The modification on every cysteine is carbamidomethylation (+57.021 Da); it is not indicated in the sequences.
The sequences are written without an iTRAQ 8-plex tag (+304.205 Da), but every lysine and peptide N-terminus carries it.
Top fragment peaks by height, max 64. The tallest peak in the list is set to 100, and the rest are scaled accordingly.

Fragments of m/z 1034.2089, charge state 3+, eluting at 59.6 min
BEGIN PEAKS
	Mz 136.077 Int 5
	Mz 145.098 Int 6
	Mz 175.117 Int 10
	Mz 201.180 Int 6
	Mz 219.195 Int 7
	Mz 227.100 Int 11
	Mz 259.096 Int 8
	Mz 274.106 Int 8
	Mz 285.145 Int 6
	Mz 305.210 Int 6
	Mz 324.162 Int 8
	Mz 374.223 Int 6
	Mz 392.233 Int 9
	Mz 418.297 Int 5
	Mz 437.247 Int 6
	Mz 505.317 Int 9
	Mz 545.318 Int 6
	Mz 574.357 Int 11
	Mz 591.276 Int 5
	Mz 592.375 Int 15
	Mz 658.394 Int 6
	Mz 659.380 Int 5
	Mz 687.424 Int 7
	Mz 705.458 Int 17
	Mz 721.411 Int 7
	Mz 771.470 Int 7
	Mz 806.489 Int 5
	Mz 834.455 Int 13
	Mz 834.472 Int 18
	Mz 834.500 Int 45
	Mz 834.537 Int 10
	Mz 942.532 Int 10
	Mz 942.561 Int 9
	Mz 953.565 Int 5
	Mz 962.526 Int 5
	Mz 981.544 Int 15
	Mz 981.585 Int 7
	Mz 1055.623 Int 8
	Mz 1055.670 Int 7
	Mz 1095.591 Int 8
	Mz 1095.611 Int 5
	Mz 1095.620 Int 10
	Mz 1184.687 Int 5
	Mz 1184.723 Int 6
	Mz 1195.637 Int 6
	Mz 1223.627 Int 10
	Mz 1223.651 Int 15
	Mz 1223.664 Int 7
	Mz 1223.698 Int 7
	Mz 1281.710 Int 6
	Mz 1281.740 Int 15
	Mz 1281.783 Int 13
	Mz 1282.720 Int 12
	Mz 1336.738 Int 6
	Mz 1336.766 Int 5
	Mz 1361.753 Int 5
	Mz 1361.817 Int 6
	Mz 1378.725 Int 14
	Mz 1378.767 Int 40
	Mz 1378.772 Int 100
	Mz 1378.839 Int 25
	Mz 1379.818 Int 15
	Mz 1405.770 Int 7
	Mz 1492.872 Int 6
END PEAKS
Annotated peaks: 175.117: y1+ +R | 658.394: y5+ | 771.470: y6+ +L | 942.532: y8+ +GN | 1055.623: y9+ +L | 1184.687: y10+ +E | 1281.710: y11+ +P | 1378.767: y12+ +P | 705.458: b4+ | 834.500: b5+ +E | 981.544: b6+ +F | 1095.591: b7+ +N | 1223.651: b8+ +Q | 1336.738: b9+ +L | 1361.753: y12-NH3+ | 574.357: b3-H2O+ | 687.424: b4-H2O+ | 1405.770: b10-H2O+ | 806.489: a5+ | 305.210: tag ion
First choice: SLSLEFNQLSGELPPELGNLLQLER (98%)
Modifications: only the fixed ones; Monoisotopic mass: 3099.6759 Da; Precursor mass error: -22.9 ppm; Matched intensity: 34%; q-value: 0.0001; Measured neutral mass: 3099.605 Da

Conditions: Taxonomy: Arachis hypogaea. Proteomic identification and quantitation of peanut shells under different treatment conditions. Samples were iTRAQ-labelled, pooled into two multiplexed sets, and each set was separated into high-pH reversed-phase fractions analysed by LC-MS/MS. The digesting enzyme was trypsin. Recorded on TripleTOF 5600.